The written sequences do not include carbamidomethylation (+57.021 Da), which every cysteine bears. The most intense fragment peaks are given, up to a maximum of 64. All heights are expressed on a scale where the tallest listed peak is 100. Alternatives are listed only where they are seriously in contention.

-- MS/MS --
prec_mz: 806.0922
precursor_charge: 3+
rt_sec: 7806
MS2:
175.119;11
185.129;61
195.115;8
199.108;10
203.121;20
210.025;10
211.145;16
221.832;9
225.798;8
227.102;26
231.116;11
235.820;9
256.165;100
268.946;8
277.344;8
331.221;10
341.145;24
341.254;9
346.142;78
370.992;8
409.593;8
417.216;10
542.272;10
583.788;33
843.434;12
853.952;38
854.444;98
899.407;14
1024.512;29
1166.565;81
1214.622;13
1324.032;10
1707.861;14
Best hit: LAALPENPPAIDWAYYKAN(+0.98)VAK (uncertain, 50%)
Annotated peaks:
mz,ion
185.129,b2
256.165,b3
341.145,int(PEN)
854.444,y15^2+
1024.512,y18^2+
1214.622,y10
1707.861,y15

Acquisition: The study covers Homo sapiens and Mus musculus. For digestion, trypsin was used. Run on Q Exactive.